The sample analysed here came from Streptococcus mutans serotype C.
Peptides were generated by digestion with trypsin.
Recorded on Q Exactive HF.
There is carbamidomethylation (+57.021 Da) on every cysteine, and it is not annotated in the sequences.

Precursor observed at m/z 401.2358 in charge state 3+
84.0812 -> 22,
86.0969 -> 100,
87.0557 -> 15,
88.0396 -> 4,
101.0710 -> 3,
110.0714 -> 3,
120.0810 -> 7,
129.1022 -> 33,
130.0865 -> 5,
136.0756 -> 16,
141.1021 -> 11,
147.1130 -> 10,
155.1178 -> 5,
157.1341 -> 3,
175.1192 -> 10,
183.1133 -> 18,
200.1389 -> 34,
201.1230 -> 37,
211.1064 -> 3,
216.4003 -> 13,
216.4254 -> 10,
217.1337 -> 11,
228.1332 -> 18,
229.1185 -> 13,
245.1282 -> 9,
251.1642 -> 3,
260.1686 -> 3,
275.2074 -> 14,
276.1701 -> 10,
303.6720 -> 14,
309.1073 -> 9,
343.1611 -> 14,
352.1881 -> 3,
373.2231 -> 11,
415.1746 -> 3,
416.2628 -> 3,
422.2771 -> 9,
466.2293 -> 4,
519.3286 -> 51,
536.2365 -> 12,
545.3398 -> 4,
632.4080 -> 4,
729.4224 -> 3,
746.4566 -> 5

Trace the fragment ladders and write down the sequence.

Precursor neutral mass is 1200.686 Da (m/z 401.2358, charge state 3+).

y ladder, starting at 19.018 for water plus a proton, read from the C-terminus:
y1 147.1130: +128.0952 = K
y2 275.2074: +128.0944 = K
y3 422.2771: +147.0697 = F
y4 519.3286: +97.0515 = P
y5 632.4080: +113.0794 = L/I
y6 746.4566: +114.0486 = N
The whole peptide (MH+) lies 455.24 above the last y ion, matching a stretch that the mass alone does not identify

b ladder (N-terminus first), start = proton (1.007):
b2 228.1332: +227.1259 = a gap that could be A + R, or L/I + N, or Q + V
b3 343.1611: +115.0279 = D

Between the cleavages of b 343.1611 and y 746.4566, by the precursor mass: 113.08 = L/I

Result: [gap 227.1259]DLNLPFKK, incomplete where a mass is shown. Each L may be isoleucine.

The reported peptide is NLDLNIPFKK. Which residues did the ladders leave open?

NL accounts for the 227.1259 gap (calc. 227.127).
Total: 1200.687 Da calculated, 1200.686 Da from the precursor.

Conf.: near certain, 99%
Fragment ions: {"84.0812": "imm(K-NH3)", "86.0969": "imm(L/I)", "87.0557": "a1", "88.0396": "imm(D)", "120.0810": "imm(F)", "129.1022": "y1-H2O", "130.0865": "y1-NH3", "147.1130": "y1", "200.1389": "a2", "201.1230": "int(LD-CO)", "211.1064": "b2-NH3", "217.1337": "int(PF-CO)", "228.1332": "b2", "229.1185": "int(LD)", "245.1282": "int(PF)", "260.1686": "y4(2+)", "275.2074": "y2", "276.1701": "int(FK)", "343.1611": "b3", "373.2231": "int(PFK)", "422.2771": "y3", "519.3286": "y4", "632.4080": "y5", "729.4224": "y6-NH3", "746.4566": "y6"}